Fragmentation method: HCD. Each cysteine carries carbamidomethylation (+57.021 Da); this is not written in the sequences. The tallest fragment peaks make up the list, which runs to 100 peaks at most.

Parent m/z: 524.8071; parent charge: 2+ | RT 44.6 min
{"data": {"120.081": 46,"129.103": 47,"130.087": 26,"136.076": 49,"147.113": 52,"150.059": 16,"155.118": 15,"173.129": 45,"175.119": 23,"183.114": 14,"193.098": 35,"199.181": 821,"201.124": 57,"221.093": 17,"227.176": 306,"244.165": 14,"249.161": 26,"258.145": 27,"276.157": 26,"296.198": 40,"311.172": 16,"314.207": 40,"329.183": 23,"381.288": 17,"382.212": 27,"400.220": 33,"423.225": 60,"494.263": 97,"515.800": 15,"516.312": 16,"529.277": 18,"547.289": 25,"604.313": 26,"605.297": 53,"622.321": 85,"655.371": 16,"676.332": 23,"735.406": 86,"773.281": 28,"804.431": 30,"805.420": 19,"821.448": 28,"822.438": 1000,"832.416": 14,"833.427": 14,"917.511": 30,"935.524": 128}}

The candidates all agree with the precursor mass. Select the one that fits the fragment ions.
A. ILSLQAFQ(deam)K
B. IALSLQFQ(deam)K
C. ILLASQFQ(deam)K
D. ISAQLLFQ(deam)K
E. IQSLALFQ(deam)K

A

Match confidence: near certain, 99%
Annotated peaks: y1+ = 147.113; y2+ = 276.157; y3+ = 423.225; y4+ = 494.263; y5+ = 622.321; y6+ = 735.406; y7+ = 822.438; y8+ = 935.524; b2+ = 227.176; b3+ = 314.207; y1-H2O+ = 129.103; y1-NH3+ = 130.087; y2-H2O+ = 258.145; y5-NH3+ = 605.297; y7-H2O+ = 804.431; y8-H2O+ = 917.511; b3-H2O+ = 296.198; a2+ = 199.181; precursor-H2O++ = 515.800; internal LS-CO = 173.129; internal LS-H2O = 183.114; internal LS = 201.124; internal SLQ-H2O = 311.172; internal SLQ = 329.183; internal SLQA = 400.220; imm F = 120.081